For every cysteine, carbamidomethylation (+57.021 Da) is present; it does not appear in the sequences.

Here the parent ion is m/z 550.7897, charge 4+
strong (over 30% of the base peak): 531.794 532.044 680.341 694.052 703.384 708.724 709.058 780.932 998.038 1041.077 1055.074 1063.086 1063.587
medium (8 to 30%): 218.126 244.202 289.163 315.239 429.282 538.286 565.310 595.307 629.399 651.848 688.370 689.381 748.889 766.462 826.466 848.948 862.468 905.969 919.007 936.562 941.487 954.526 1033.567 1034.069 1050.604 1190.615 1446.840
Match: TGLPREMLEGQDSKLPSSVR (prob. 0.45)
Interpreted peaks: no ion series assigned

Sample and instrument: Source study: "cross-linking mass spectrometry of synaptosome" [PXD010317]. Organism(s): Mus musculus. The sample: run type: fraction series; strain: C57BL/6; material: hippocampus; extract: synaptosome fraction; treatment: DSSO cross-linking; fraction: SCX fraction 17. Enzymatic digestion was performed using trypsin. Run on LTQ Orbitrap Elite, fragmented with ETD.